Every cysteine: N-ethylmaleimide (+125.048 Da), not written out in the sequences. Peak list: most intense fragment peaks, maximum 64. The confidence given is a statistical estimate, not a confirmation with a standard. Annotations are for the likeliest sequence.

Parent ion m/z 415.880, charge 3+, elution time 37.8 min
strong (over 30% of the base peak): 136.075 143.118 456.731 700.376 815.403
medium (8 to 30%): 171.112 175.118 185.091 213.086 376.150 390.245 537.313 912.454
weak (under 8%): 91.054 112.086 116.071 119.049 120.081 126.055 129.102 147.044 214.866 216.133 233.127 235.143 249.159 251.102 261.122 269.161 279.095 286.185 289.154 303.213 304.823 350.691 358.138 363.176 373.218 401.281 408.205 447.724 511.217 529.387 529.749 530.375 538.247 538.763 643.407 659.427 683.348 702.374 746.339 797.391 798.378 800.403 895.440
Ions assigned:
imm(R-NH3)	112.086
imm(F)	120.081
imm(Y)	136.075
a2	143.118
b2	171.112
y1	175.118
PD-CO internal	185.091
PD internal	213.086
SK internal	216.133
YP-CO internal	233.127
DY-CO internal	251.102
YP internal	261.122
y4++	269.161
DY internal	279.095
y2-NH3	286.185
y2	303.213
y7+++	304.823
y5++	350.691
y3-NH3	373.218
YPD internal	376.150
y3	390.245
y6++	408.205
y7-H2O++	447.724
y7++	456.731
y8-NH3++	529.749
y4	537.313
y5-NH3	683.348
y5	700.376
y6-H2O	797.391
y6-NH3	798.378
y6	815.403
y7	912.454
Candidates, best first:
- AVYPDYFSKR (confidence 0.99)
Modifications: none; Molecular formula: C59H84N14O16; Calculated monoisotopic mass: 1244.6190 Da; Matched intensity: 90%; Cleavages seen: 8 of 9; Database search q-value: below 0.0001; From protein: NADH dehydrogenase [ubiquinone] 1 beta subcomplex subunit 9 (Ndufb9, B5DER0); Order taken from the database: A1-V2

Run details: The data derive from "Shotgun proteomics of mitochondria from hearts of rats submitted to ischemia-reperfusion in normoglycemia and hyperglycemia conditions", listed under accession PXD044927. Sample: Rattus norvegicus. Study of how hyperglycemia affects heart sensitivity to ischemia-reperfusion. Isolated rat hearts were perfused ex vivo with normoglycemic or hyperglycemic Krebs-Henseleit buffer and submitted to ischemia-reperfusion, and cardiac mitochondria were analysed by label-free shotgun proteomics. The sample: material: cardiac mitochondria; treatment: ex vivo ischemia-reperfusion; medium: hyperglycemic Krebs-Henseleit buffer. For digestion, trypsin was used. Spectra were acquired on Q Exactive HF.